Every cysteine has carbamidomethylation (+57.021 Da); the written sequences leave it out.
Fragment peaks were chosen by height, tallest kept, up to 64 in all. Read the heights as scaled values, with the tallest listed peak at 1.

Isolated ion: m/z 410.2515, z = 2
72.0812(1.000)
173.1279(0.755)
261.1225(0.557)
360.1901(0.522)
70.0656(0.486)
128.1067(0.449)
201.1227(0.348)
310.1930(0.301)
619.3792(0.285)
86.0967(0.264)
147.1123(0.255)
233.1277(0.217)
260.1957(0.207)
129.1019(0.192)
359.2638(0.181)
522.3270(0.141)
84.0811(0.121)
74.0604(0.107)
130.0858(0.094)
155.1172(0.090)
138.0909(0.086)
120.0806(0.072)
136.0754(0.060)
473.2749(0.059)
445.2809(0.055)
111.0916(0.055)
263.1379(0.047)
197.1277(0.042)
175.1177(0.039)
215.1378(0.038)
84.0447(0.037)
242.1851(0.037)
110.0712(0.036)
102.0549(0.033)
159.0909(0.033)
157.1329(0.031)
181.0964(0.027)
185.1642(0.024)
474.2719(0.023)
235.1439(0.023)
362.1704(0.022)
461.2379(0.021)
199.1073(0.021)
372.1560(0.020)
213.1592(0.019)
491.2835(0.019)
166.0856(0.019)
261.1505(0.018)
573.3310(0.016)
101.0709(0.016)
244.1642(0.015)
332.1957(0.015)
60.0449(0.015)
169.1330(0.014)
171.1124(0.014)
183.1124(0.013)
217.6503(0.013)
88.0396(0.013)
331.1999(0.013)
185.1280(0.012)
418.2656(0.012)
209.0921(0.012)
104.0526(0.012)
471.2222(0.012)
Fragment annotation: 72.08 imm(V) | 173.13 a_2 | 261.12 int PY | 360.19 int PYV | 70.07 imm(P) | 201.12 b_2 | 310.19 y_5++ | 619.38 y_5 | 86.10 imm(L/I) | 147.11 y_1 | 233.13 int PY-CO | 260.20 y_2 | 129.10 y_1-H2O | 359.26 y_3 | 522.33 y_4 | 84.08 imm(K-NH3) | 74.06 imm(T) | 130.09 y_1-NH3 | 136.08 imm(Y) | 473.27 int PYVL | 263.14 int YV | 242.19 y_2-H2O | 181.10 int TP-H2O | 185.16 int VL-CO | 235.14 int YV-CO | 362.17 int TPY | 461.24 b_4 | 199.11 int TP | 213.16 int VL | 171.11 int TP-CO | 183.11 b_2-H2O
Peptide candidates:
* VTPYVLK - 99%
PTMs: none
Elemental formula: C40H66N8O10
Bond coverage: 5 of 6
Protein match: Mitochondrial import receptor subunit TOM5 homolog (tomm5, F6NZ76)
Position in protein: 40-46
Measured neutral mass: 818.488 Da

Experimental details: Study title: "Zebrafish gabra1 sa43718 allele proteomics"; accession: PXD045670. Species: Danio rerio. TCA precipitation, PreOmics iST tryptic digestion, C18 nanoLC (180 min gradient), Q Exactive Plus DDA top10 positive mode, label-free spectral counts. Experimental condition: material: whole brain homogenate. Digest: trypsin.